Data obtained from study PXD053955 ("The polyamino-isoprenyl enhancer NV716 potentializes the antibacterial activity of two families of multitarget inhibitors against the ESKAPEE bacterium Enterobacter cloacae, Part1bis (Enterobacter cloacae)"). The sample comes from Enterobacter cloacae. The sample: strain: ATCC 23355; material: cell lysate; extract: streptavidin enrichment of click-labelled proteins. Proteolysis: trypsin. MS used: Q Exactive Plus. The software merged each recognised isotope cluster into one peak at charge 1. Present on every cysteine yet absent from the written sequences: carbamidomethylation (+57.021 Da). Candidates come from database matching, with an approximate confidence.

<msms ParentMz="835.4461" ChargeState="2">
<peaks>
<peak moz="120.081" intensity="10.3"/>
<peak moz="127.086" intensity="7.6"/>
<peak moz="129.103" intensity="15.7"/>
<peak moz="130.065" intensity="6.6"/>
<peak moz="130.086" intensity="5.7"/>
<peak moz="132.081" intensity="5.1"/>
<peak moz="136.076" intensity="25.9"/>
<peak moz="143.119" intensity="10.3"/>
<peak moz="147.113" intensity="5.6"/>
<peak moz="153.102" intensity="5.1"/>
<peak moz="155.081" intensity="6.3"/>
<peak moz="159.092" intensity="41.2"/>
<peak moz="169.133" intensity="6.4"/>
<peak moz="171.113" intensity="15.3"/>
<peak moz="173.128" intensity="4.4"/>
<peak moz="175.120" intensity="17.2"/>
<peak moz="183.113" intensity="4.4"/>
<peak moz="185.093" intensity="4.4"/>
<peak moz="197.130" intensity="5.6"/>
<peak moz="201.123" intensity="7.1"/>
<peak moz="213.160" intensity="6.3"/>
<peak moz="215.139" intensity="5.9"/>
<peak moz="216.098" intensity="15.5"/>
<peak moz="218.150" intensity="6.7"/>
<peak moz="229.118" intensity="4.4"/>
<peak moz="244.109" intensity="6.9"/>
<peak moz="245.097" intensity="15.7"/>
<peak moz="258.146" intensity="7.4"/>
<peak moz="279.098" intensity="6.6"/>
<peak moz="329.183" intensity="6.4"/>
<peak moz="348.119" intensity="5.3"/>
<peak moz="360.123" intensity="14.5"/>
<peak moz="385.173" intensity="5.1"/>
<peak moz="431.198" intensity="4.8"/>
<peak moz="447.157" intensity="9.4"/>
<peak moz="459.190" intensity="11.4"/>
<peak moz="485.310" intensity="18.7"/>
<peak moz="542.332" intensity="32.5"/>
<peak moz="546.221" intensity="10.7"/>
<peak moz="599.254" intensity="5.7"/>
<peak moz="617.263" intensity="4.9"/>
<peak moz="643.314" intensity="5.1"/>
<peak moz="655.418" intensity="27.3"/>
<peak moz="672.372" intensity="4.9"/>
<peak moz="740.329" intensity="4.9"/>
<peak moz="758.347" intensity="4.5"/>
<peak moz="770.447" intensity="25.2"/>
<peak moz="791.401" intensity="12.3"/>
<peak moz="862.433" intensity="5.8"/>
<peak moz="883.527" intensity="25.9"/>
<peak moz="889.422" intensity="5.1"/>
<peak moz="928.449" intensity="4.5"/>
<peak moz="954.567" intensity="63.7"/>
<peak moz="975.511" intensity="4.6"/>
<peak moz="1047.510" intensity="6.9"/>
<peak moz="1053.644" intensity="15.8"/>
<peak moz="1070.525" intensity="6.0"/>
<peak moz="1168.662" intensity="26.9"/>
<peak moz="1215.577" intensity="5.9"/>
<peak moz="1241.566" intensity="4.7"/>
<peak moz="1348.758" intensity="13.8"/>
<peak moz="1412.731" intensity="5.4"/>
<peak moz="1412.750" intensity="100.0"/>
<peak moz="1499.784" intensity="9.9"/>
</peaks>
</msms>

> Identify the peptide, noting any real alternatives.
{"AVSPM(ox)DVALDIGPGLAK": 0.99}

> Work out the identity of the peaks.
y14 (1412.750), y10 (954.567), y6 (542.332), y7 (655.418), y12 (1168.662), y9 (883.527), y8 (770.447), y5 (485.310), y11 (1053.644), y1-H2O (129.103), int PM(ox) (245.097), b2 (171.113), int PM(ox)D (360.123), y14-CH4SO (1348.758), int PM(ox)DV (459.190), a2 (143.119), y15 (1499.784), int SPM(ox)D (447.157), int GP-CO (127.086), b3 (258.146), y2-NH3 (201.123), y2 (218.150), int GP (155.081), y1-NH3 (130.086), b6-H2O (599.254), y1 (147.113), int PM(ox)DVAL (643.314), b2-H2O (153.102), b6 (617.263), int VSPM(ox) (431.198), int SP (185.093), int LD (229.118)